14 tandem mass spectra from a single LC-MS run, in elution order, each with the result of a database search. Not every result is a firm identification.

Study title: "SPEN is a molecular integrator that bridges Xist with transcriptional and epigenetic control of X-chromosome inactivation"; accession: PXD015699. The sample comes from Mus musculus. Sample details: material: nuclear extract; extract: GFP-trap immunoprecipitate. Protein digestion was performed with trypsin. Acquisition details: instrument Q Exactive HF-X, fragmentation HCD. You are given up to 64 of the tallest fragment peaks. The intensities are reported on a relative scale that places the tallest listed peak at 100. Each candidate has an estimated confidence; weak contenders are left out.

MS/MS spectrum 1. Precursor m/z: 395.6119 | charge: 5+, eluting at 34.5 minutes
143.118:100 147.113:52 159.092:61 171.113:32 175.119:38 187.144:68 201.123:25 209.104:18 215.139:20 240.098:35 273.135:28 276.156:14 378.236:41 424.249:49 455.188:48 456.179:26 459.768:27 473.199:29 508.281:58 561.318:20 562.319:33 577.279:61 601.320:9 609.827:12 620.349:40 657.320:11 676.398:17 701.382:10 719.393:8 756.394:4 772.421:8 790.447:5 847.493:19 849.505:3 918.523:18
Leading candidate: QQTDIAVNWAGGLHHAKK
Certainty: probable, 90%
Modified residues: none | Molecular formula: C87H136N28O25 | Precursor mass error: -0.0 ppm | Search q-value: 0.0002 | Species: Mus musculus
Identified fragments:
143.118 100 ?
147.113 52 y(1)
159.092 61 imm. W
171.113 32 ?
175.119 38 ?
187.144 68 ?
201.123 25 ?
209.104 18 ?
215.139 20 ?
240.098 35 b(2)-NH3
273.135 28 ?
276.156 14 ?
378.236 41 ?
424.249 49 y(8)^2
455.188 48 b(4)-H2O
456.179 26 ?
459.768 27 y(9)^2
473.199 29 b(4)
508.281 58 ?
561.318 20 ?
562.319 33 ?
577.279 61 ?
601.320 9 y(11)-NH3^2
609.827 12 y(11)^2
620.349 40 ?
657.320 11 b(6)
676.398 17 ?
701.382 10 ?
719.393 8 ?
756.394 4 b(7)
772.421 8 ?
790.447 5 ?
847.493 19 y(8)
849.505 3 ?
918.523 18 y(9)

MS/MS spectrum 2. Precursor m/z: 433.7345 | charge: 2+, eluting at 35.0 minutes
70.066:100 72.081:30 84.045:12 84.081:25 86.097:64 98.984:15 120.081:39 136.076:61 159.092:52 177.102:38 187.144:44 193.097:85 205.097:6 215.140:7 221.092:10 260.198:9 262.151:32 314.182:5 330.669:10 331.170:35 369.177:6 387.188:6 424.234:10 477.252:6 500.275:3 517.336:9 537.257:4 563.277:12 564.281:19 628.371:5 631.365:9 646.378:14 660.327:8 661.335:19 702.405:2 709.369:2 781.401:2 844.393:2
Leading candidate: GYEGSLIK
Certainty: unlikely, 35%
Identified fragments:
70.066 100 ?
72.081 30 ?
84.045 12 imm. E-H2O
84.081 25 imm. K-NH3
86.097 64 imm. L/I
98.984 15 ?
120.081 39 ?
136.076 61 imm. Y
159.092 52 ?
177.102 38 ?
187.144 44 ?
193.097 85 a(2)
205.097 6 ?
215.140 7 ?
221.092 10 b(2)
260.198 9 y(2)
262.151 32 ?
314.182 5 ?
330.669 10 ?
331.170 35 ?
369.177 6 ?
387.188 6 internal-EGSL
424.234 10 ?
477.252 6 ?
500.275 3 ?
517.336 9 y(5)
537.257 4 ?
563.277 12 ?
564.281 19 ?
628.371 5 y(6)-H2O
631.365 9 ?
646.378 14 y(6)
660.327 8 ?
661.335 19 ?
702.405 2 ?
709.369 2 ?
781.401 2 ?
844.393 2 ?

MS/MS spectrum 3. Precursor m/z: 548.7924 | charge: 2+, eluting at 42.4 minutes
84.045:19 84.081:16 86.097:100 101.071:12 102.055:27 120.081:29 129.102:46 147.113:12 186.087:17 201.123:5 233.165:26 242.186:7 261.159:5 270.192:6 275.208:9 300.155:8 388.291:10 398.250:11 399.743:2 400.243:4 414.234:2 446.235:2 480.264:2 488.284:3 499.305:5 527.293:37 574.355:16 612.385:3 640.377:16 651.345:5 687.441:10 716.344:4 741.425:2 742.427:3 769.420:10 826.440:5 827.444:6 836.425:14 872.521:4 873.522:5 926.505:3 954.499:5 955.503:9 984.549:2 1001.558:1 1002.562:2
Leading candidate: FIGQYGNGLK
Certainty: likely, 70%
Identified fragments:
84.045 19 imm. Q-NH3
84.081 16 imm. K-NH3
86.097 100 imm. L/I
101.071 12 imm. Q
102.055 27 ?
120.081 29 imm. F
129.102 46 y(1)-H2O
147.113 12 y(1)
186.087 17 ?
201.123 5 ?
233.165 26 a(2)
242.186 7 y(2)-H2O
261.159 5 b(2)
270.192 6 ?
275.208 9 ?
300.155 8 ?
388.291 10 ?
398.250 11 ?
399.743 2 ?
400.243 4 ?
414.234 2 y(4)-NH3
446.235 2 b(4)
480.264 2 ?
488.284 3 y(5)
499.305 5 ?
527.293 37 ?
574.355 16 ?
612.385 3 ?
640.377 16 ?
651.345 5 y(6)
687.441 10 ?
716.344 4 ?
741.425 2 ?
742.427 3 ?
769.420 10 ?
826.440 5 ?
827.444 6 ?
836.425 14 y(8)
872.521 4 ?
873.522 5 ?
926.505 3 ?
954.499 5 ?
955.503 9 ?
984.549 2 ?
1001.558 1 ?
1002.562 2 ?
Likely also present: RLQELEGQIADLKK (3+, m/z 547.65): 270.192 = b(2) | 275.208 = y(2) | 388.291 = y(3) | 398.250 = b(3) | 527.293 = b(4) | 574.355 = y(5) | 640.377 = b(5) | 687.441 = y(6) | 769.420 = b(6) | 826.440 = b(7) | 872.521 = y(8) | 954.499 = b(8) | 1001.558 = y(9)

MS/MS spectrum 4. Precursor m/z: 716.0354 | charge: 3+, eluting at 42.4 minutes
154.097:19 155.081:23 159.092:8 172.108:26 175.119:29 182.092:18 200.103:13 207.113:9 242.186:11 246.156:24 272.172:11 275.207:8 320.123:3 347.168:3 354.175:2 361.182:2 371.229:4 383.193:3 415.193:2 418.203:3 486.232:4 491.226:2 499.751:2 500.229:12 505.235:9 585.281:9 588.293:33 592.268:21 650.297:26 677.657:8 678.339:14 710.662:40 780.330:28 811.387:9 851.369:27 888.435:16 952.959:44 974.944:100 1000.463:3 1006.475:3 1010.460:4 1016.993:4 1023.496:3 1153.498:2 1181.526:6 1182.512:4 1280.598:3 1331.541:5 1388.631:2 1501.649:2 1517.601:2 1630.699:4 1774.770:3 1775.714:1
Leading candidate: IKEGSSRPVWSDDDWLKK
Certainty: probable, 90%
Modified residues: none | Molecular formula: C96H148N26O30 | Precursor mass error: -0.5 ppm | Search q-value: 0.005 | Species: Mus musculus
Identified fragments:
154.097 19 ?
155.081 23 ?
159.092 8 imm. W
172.108 26 ?
175.119 29 ?
182.092 18 ?
200.103 13 ?
207.113 9 ?
242.186 11 b(2)
246.156 24 ?
272.172 11 ?
275.207 8 y(2)
320.123 3 ?
347.168 3 ?
354.175 2 ?
361.182 2 ?
371.229 4 b(3)
383.193 3 ?
415.193 2 ?
418.203 3 ?
486.232 4 ?
491.226 2 ?
499.751 2 ?
500.229 12 ?
505.235 9 ?
585.281 9 b(6)-NH3
588.293 33 ?
592.268 21 ?
650.297 26 ?
677.657 8 ?
678.339 14 y(17)^3
710.662 40 ?
780.330 28 ?
811.387 9 ?
851.369 27 ?
888.435 16 y(15)^2
952.959 44 y(16)^2
974.944 100 ?
1000.463 3 ?
1006.475 3 y(8)
1010.460 4 ?
1016.993 4 y(17)^2
1023.496 3 ?
1153.498 2 ?
1181.526 6 ?
1182.512 4 ?
1280.598 3 ?
1331.541 5 ?
1388.631 2 ?
1501.649 2 ?
1517.601 2 ?
1630.699 4 ?
1774.770 3 ?
1775.714 1 ?

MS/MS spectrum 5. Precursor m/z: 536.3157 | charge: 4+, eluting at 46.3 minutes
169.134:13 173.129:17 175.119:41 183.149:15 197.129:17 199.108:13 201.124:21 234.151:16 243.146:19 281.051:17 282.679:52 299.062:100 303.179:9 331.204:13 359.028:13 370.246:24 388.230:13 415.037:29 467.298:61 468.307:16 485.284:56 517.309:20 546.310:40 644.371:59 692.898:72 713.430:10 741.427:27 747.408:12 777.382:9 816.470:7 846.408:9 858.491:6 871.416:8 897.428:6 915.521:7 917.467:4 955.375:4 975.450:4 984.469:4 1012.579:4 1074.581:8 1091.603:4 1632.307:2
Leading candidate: KQLPPPPPPVPPPRPLMQR
Certainty: confident, 99%
Modified residues: none | Molecular formula: C100H164N28O22S | Precursor mass error: +1.9 ppm | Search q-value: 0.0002 | Species: Mus musculus
Identified fragments:
169.134 13 internal-PV-CO
173.129 17 ?
175.119 41 y(1)
183.149 15 ?
197.129 17 internal-PV
199.108 13 ?
201.124 21 ?
234.151 16 b(4)^2
243.146 19 ?
281.051 17 ?
282.679 52 b(5)^2
299.062 100 ?
303.179 9 y(2)
331.204 13 b(6)^2
359.028 13 ?
370.246 24 b(3)
388.230 13 ?
415.037 29 ?
467.298 61 b(4)
468.307 16 ?
485.284 56 ?
517.309 20 b(10)-H2O^2
546.310 40 y(9)^2
644.371 59 y(11)^2
692.898 72 y(12)^2
713.430 10 ?
741.427 27 y(13)^2
747.408 12 ?
777.382 9 ?
816.470 7 ?
846.408 9 ?
858.491 6 ?
871.416 8 ?
897.428 6 ?
915.521 7 ?
917.467 4 ?
955.375 4 ?
975.450 4 ?
984.469 4 ?
1012.579 4 ?
1074.581 8 y(9)-NH3
1091.603 4 ?
1632.307 2 ?

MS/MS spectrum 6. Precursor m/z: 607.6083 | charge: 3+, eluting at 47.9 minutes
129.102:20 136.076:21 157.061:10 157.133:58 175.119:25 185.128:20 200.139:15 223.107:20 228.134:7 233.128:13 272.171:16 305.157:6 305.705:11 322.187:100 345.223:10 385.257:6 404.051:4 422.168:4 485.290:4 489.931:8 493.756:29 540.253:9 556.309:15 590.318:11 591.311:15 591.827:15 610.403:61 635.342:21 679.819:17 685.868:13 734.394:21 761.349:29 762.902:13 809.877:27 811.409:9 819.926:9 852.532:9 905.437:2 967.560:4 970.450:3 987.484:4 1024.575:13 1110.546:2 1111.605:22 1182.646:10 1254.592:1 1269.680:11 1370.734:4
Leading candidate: SDPYEQDIREYSYR
Certainty: probable, 90%
Modified residues: none | Molecular formula: C79H113N21O29 | Precursor mass error: +1.0 ppm | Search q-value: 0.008 | Species: Mus musculus
Identified fragments:
129.102 20 ?
136.076 21 imm. Y
157.061 10 ?
157.133 58 ?
175.119 25 y(1)
185.128 20 ?
200.139 15 ?
223.107 20 ?
228.134 7 ?
233.128 13 ?
272.171 16 ?
305.157 6 ?
305.705 11 ?
322.187 100 ?
345.223 10 ?
385.257 6 ?
404.051 4 ?
422.168 4 ?
485.290 4 ?
489.931 8 ?
493.756 29 y(7)^2
540.253 9 y(12)^3
556.309 15 ?
590.318 11 ?
591.311 15 ?
591.827 15 ?
610.403 61 ?
635.342 21 ?
679.819 17 y(10)^2
685.868 13 ?
734.394 21 ?
761.349 29 y(11)^2
762.902 13 ?
809.877 27 y(12)^2
811.409 9 ?
819.926 9 ?
852.532 9 ?
905.437 2 ?
967.560 4 ?
970.450 3 ?
987.484 4 ?
1024.575 13 ?
1110.546 2 ?
1111.605 22 ?
1182.646 10 ?
1254.592 1 ?
1269.680 11 ?
1370.734 4 ?
Likely also present: AINGPTSASGDEIPKLPR (3+, m/z 608.33): 185.128 = b(2) | 272.171 = y(2) | 385.257 = y(3) | 610.403 = y(5) | 852.532 = y(7) | 967.560 = y(8) | 1024.575 = y(9) | 1111.605 = y(10) | 1182.646 = y(11) | 1269.680 = y(12) | 1370.734 = y(13)

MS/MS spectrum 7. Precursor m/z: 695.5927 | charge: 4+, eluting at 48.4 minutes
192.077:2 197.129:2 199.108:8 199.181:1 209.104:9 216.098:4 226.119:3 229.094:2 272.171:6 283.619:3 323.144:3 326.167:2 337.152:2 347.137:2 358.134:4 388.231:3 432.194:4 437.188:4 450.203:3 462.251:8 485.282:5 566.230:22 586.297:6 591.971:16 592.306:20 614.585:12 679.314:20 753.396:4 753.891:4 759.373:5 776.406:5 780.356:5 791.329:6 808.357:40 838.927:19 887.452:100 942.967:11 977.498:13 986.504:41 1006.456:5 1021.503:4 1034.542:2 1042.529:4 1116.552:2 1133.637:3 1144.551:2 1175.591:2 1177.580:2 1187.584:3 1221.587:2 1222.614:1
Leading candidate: AHNNELEPTPGNTLRQTFENQVNR
Certainty: probable, 90%
Modified residues: none | Molecular formula: C116H183N39O41 | Precursor mass error: -0.6 ppm | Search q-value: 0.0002 | Species: Mus musculus
Identified fragments:
192.077 2 ?
197.129 2 ?
199.108 8 internal-PT
199.181 1 ?
209.104 9 b(2)
216.098 4 internal-NT
226.119 3 ?
229.094 2 internal-NN
272.171 6 ?
283.619 3 b(5)^2
323.144 3 b(3)
326.167 2 ?
337.152 2 ?
347.137 2 ?
358.134 4 internal-NNE
388.231 3 y(3)
432.194 4 ?
437.188 4 b(4)
450.203 3 ?
462.251 8 ?
485.282 5 internal-NTLR
566.230 22 b(5)
586.297 6 ?
591.971 16 y(15)^3
592.306 20 y(15)^3 M+1
614.585 12 ?
679.314 20 b(6)
753.396 4 y(12)^2
753.891 4 y(12)^2 M+1
759.373 5 y(6)
776.406 5 ?
780.356 5 ?
791.329 6 b(7)-NH3
808.357 40 b(7)
838.927 19 y(14)^2
887.452 100 y(15)^2
942.967 11 ?
977.498 13 y(17)-H2O^2
986.504 41 y(17)^2
1006.456 5 b(9)
1021.503 4 ?
1034.542 2 ?
1042.529 4 ?
1116.552 2 ?
1133.637 3 ?
1144.551 2 ?
1175.591 2 ?
1177.580 2 ?
1187.584 3 ?
1221.587 2 ?
1222.614 1 ?

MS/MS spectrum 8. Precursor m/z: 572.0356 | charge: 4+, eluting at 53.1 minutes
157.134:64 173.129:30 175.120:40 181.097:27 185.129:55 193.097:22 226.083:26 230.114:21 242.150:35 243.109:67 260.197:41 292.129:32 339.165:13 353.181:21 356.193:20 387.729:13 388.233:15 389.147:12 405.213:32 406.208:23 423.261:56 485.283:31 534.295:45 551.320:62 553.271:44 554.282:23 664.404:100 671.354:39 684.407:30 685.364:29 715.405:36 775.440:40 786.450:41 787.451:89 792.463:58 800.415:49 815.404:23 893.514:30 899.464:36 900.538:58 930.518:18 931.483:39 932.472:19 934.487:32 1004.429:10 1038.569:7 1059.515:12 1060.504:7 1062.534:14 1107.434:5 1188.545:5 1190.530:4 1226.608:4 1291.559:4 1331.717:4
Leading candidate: LATKEQEMQECTTQIQYLK
Certainty: confident, 99%
Modified residues: none | Molecular formula: C97H161N25O34S2 | Precursor mass error: +2.3 ppm | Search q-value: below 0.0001 | Species: Mus musculus
Identified fragments:
157.134 64 a(2)
173.129 30 ?
175.120 40 ?
181.097 27 ?
185.129 55 b(2)
193.097 22 ?
226.083 26 ?
230.114 21 ?
242.150 35 ?
243.109 67 ?
260.197 41 y(2)
292.129 32 ?
339.165 13 ?
353.181 21 ?
356.193 20 ?
387.729 13 ?
388.233 15 ?
389.147 12 internal-QEM
405.213 32 internal-IQY
406.208 23 ?
423.261 56 y(3)
485.283 31 ?
534.295 45 y(4)-NH3
551.320 62 y(4)
553.271 44 ?
554.282 23 ?
664.404 100 y(5)
671.354 39 ?
684.407 30 ?
685.364 29 ?
715.405 36 ?
775.440 40 y(6)-NH3
786.450 41 ?
787.451 89 ?
792.463 58 y(6)
800.415 49 b(7)
815.404 23 ?
893.514 30 y(7)
899.464 36 ?
900.538 58 ?
930.518 18 ?
931.483 39 ?
932.472 19 ?
934.487 32 ?
1004.429 10 ?
1038.569 7 ?
1059.515 12 b(9)
1060.504 7 ?
1062.534 14 ?
1107.434 5 ?
1188.545 5 ?
1190.530 4 ?
1226.608 4 y(10)
1291.559 4 b(11)
1331.717 4 ?

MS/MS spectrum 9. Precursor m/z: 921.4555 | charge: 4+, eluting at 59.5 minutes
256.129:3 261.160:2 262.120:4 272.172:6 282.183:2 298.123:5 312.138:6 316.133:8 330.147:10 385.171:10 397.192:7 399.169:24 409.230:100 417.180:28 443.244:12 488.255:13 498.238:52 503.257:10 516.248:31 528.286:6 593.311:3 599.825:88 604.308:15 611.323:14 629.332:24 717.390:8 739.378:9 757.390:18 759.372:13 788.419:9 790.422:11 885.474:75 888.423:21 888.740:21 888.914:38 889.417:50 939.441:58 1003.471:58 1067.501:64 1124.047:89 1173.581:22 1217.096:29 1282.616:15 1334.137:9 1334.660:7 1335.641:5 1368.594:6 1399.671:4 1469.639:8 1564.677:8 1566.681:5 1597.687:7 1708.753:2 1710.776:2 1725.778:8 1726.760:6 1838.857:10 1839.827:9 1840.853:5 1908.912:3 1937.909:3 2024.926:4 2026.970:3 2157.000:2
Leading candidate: KLNTHNRNEPEYNIGQPGTEIFNMPAITGAGGGGK
Certainty: possible, 60%
Identified fragments:
256.129 3 ?
261.160 2 y(3)
262.120 4 ?
272.172 6 ?
282.183 2 ?
298.123 5 ?
312.138 6 ?
316.133 8 ?
330.147 10 ?
385.171 10 ?
397.192 7 ?
399.169 24 ?
409.230 100 ?
417.180 28 ?
443.244 12 y(11)^2
488.255 13 ?
498.238 52 ?
503.257 10 y(7)
516.248 31 ?
528.286 6 ?
593.311 3 ?
599.825 88 ?
604.308 15 y(8)
611.323 14 ?
629.332 24 ?
717.390 8 y(9)
739.378 9 ?
757.390 18 ?
759.372 13 ?
788.419 9 y(10)
790.422 11 ?
885.474 75 y(11)
888.423 21 ?
888.740 21 ?
888.914 38 ?
889.417 50 ?
939.441 58 ?
1003.471 58 ?
1067.501 64 ?
1124.047 89 ?
1173.581 22 ?
1217.096 29 ?
1282.616 15 ?
1334.137 9 b(23)^2
1334.660 7 ?
1335.641 5 ?
1368.594 6 ?
1399.671 4 b(24)^2
1469.639 8 ?
1564.677 8 ?
1566.681 5 ?
1597.687 7 ?
1708.753 2 ?
1710.776 2 ?
1725.778 8 ?
1726.760 6 ?
1838.857 10 ?
1839.827 9 ?
1840.853 5 ?
1908.912 3 b(16)
1937.909 3 ?
2024.926 4 ?
2026.970 3 ?
2157.000 2 ?
Likely also present: TPMSVLQQTGGSMMDGPGPRIPDHPR (3+, m/z 921.44): 272.172 = y(2) | 330.147 = b(3) | 409.230 = y(3) | 417.180 = b(4) | 516.248 = b(5) | 629.332 = b(6) | 757.390 = b(7) | 1564.677 = b(15)

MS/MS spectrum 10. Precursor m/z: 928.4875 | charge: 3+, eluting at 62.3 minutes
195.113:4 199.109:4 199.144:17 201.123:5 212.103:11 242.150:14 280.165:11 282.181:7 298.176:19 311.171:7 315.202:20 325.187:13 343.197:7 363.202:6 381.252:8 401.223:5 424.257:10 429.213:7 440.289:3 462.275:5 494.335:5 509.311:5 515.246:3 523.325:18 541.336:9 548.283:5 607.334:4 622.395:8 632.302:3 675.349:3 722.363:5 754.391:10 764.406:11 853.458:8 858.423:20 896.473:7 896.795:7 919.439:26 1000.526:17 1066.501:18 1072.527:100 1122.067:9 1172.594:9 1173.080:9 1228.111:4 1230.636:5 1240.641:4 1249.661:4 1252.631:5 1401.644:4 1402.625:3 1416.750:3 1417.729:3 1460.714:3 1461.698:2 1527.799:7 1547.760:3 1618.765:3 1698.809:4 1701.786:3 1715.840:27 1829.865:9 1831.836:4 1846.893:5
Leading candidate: VVIQTVPTVMPASTENGDRITMQPAK
Certainty: probable, 90%
Modified residues: none | Molecular formula: C119H203N33O39S2 | Precursor mass error: +1.8 ppm | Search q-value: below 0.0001 | Species: Mus musculus
Identified fragments:
195.113 4 ?
199.109 4 internal-PT
199.144 17 b(2)
201.123 5 y(2)-NH3
212.103 11 ?
242.150 14 internal-IQ
280.165 11 ?
282.181 7 ?
298.176 19 y(3)-NH3
311.171 7 ?
315.202 20 y(3)
325.187 13 internal-IQT-H2O
343.197 7 internal-IQT
363.202 6 ?
381.252 8 ?
401.223 5 ?
424.257 10 ?
429.213 7 ?
440.289 3 b(4)
462.275 5 ?
494.335 5 ?
509.311 5 ?
515.246 3 ?
523.325 18 b(5)-H2O
541.336 9 b(5)
548.283 5 ?
607.334 4 ?
622.395 8 b(6)-H2O
632.302 3 ?
675.349 3 y(6)
722.363 5 ?
754.391 10 ?
764.406 11 ?
853.458 8 ?
858.423 20 y(16)^2
896.473 7 ?
896.795 7 ?
919.439 26 ?
1000.526 17 ?
1066.501 18 ?
1072.527 100 y(20)^2
1122.067 9 y(21)^2
1172.594 9 y(22)^2
1173.080 9 ?
1228.111 4 y(23)-NH3^2
1230.636 5 y(11)
1240.641 4 ?
1249.661 4 ?
1252.631 5 ?
1401.644 4 ?
1402.625 3 ?
1416.750 3 ?
1417.729 3 ?
1460.714 3 y(13)
1461.698 2 ?
1527.799 7 ?
1547.760 3 y(14)
1618.765 3 y(15)
1698.809 4 y(16)-NH3
1701.786 3 ?
1715.840 27 y(16)
1829.865 9 y(17)-NH3
1831.836 4 ?
1846.893 5 y(17)

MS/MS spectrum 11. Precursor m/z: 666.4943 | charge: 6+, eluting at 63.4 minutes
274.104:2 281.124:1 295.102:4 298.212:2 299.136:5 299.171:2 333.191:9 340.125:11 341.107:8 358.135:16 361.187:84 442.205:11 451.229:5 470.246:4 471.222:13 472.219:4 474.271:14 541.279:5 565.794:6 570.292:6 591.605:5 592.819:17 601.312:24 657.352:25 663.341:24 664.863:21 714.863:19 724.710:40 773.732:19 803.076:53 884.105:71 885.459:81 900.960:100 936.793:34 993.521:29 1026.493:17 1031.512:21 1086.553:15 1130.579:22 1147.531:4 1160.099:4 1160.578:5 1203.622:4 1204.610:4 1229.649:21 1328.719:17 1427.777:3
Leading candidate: NFVIQGGDPTGTGTGGESFWGKPFKDEFRPNLSHTGR
Certainty: probable, 90%
Modified residues: none | Molecular formula: C178H261N51O55 | Precursor mass error: +0.7 ppm | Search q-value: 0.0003 | Species: Mus musculus
Identified fragments:
274.104 2 internal-GES
281.124 1 ?
295.102 4 ?
298.212 2 ?
299.136 5 ?
299.171 2 internal-IQG
333.191 9 y(3)
340.125 11 ?
341.107 8 ?
358.135 16 internal-QGGD
361.187 84 b(3)
442.205 11 ?
451.229 5 ?
470.246 4 y(4)
471.222 13 ?
472.219 4 ?
474.271 14 b(4)
541.279 5 ?
565.794 6 ?
570.292 6 ?
591.605 5 ?
592.819 17 y(10)^2
601.312 24 ?
657.352 25 ?
663.341 24 ?
664.863 21 ?
714.863 19 ?
724.710 40 y(18)^3
773.732 19 y(19)^3
803.076 53 ?
884.105 71 ?
885.459 81 ?
900.960 100 y(15)^2
936.793 34 ?
993.521 29 y(17)^2
1026.493 17 ?
1031.512 21 ?
1086.553 15 y(18)^2
1130.579 22 ?
1147.531 4 ?
1160.099 4 y(19)^2
1160.578 5 ?
1203.622 4 y(20)^2
1204.610 4 ?
1229.649 21 ?
1328.719 17 ?
1427.777 3 ?

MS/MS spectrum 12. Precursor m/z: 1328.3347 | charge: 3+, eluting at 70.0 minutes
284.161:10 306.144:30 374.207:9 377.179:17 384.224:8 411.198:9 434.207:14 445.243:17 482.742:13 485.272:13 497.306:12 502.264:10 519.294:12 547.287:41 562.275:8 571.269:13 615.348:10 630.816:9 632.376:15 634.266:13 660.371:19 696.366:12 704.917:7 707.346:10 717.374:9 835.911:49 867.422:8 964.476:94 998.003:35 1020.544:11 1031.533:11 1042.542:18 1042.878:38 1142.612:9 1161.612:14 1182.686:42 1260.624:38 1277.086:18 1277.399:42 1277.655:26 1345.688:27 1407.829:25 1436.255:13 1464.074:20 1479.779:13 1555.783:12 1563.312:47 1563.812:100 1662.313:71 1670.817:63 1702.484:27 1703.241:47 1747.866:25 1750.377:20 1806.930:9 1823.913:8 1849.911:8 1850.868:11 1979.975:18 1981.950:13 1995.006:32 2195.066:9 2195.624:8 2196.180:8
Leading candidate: AYAALGLPYMNQPQTQLQPQVPGQQPAQPPAHQQMR
Certainty: probable, 90%
Modified residues: none | Molecular formula: C175H272N52O51S2 | Precursor mass error: +2.3 ppm | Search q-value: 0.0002
Identified fragments:
284.161 10 ?
306.144 30 b(3)
374.207 9 internal-LPY
377.179 17 b(4)
384.224 8 ?
411.198 9 internal-PGQQ
434.207 14 ?
445.243 17 ?
482.742 13 y(8)^2
485.272 13 ?
497.306 12 ?
502.264 10 ?
519.294 12 a(6)
547.287 41 b(6)
562.275 8 y(4)
571.269 13 ?
615.348 10 ?
630.816 9 y(11)^2
632.376 15 a(7)
634.266 13 internal-PYMNQ
660.371 19 b(7)
696.366 12 internal-PQTQLQ
704.917 7 ?
707.346 10 ?
717.374 9 ?
835.911 49 y(15)^2
867.422 8 y(7)
964.476 94 y(8)
998.003 35 y(18)^2
1020.544 11 ?
1031.533 11 ?
1042.542 18 ?
1042.878 38 ?
1142.612 9 ?
1161.612 14 ?
1182.686 42 ?
1260.624 38 y(11)
1277.086 18 ?
1277.399 42 ?
1277.655 26 ?
1345.688 27 y(24)^2
1407.829 25 ?
1436.255 13 ?
1464.074 20 ?
1479.779 13 ?
1555.783 12 ?
1563.312 47 ?
1563.812 100 ?
1662.313 71 y(29)^2
1670.817 63 y(15)
1702.484 27 ?
1703.241 47 ?
1747.866 25 ?
1750.377 20 ?
1806.930 9 ?
1823.913 8 ?
1849.911 8 ?
1850.868 11 ?
1979.975 18 ?
1981.950 13 ?
1995.006 32 y(18)
2195.066 9 ?
2195.624 8 ?
2196.180 8 ?

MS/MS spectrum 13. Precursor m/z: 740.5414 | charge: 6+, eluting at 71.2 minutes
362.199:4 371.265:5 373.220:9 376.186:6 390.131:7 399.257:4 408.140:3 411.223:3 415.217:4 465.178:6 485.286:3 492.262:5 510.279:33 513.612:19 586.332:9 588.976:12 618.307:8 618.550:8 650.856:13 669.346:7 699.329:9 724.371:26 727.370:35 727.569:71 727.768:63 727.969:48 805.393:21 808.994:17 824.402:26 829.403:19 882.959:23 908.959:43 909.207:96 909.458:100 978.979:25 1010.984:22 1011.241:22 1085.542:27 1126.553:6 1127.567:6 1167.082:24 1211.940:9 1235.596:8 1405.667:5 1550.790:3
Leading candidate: LSVVEYDPGTHDLKTLSLHYFEEPELRDGFVQNVHTPR
Certainty: probable, 90%
Modified residues: none | Molecular formula: C200H301N53O62 | Precursor mass error: +0.4 ppm | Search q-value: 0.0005 | Species: Mus musculus
Identified fragments:
362.199 4 y(6)^2
371.265 5 a(4)
373.220 9 y(3)
376.186 6 ?
390.131 7 ?
399.257 4 b(4)
408.140 3 ?
411.223 3 ?
415.217 4 ?
465.178 6 ?
485.286 3 ?
492.262 5 y(4)-H2O
510.279 33 y(4)
513.612 19 y(13)^3
586.332 9 ?
588.976 12 y(15)^3
618.307 8 ?
618.550 8 ?
650.856 13 ?
669.346 7 ?
699.329 9 ?
724.371 26 ?
727.370 35 ?
727.569 71 ?
727.768 63 ?
727.969 48 ?
805.393 21 ?
808.994 17 ?
824.402 26 ?
829.403 19 ?
882.959 23 y(15)^2
908.959 43 ?
909.207 96 ?
909.458 100 ?
978.979 25 ?
1010.984 22 ?
1011.241 22 ?
1085.542 27 y(18)^2
1126.553 6 ?
1127.567 6 ?
1167.082 24 y(19)^2
1211.940 9 ?
1235.596 8 y(20)^2
1405.667 5 ?
1550.790 3 ?

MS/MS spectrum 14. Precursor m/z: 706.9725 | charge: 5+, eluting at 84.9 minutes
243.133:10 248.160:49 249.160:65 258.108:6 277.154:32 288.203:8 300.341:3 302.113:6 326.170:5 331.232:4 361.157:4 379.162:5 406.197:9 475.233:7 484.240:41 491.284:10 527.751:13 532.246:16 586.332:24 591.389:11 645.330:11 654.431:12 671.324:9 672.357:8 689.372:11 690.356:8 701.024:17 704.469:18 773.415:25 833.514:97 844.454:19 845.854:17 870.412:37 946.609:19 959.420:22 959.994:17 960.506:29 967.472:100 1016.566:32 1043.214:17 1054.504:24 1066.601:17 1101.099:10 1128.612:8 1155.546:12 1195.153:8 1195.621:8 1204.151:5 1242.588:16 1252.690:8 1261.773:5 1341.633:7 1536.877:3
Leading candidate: GTSYQSPHGIPIDLLDRLLIVSTSPYSEKDTK
Certainty: probable, 90%
Modified residues: none | Molecular formula: C157H252N40O52 | Precursor mass error: -1.2 ppm | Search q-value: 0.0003 | Species: Mus musculus
Identified fragments:
243.133 10 ?
248.160 49 y(2)
249.160 65 ?
258.108 6 ?
277.154 32 ?
288.203 8 ?
300.341 3 ?
302.113 6 ?
326.170 5 internal-PID
331.232 4 ?
361.157 4 ?
379.162 5 internal-SYQ
406.197 9 ?
475.233 7 y(8)-H2O^2
484.240 41 y(8)^2
491.284 10 y(4)
527.751 13 y(9)^2
532.246 16 ?
586.332 24 ?
591.389 11 ?
645.330 11 ?
654.431 12 ?
671.324 9 y(12)^2
672.357 8 ?
689.372 11 ?
690.356 8 ?
701.024 17 ?
704.469 18 ?
773.415 25 ?
833.514 97 ?
844.454 19 ?
845.854 17 ?
870.412 37 y(7)
946.609 19 ?
959.420 22 ?
959.994 17 ?
960.506 29 ?
967.472 100 y(8)
1016.566 32 ?
1043.214 17 ?
1054.504 24 y(9)
1066.601 17 ?
1101.099 10 ?
1128.612 8 ?
1155.546 12 y(10)
1195.153 8 y(21)-NH3^2
1195.621 8 ?
1204.151 5 ?
1242.588 16 y(11)
1252.690 8 ?
1261.773 5 ?
1341.633 7 y(12)
1536.877 3 ?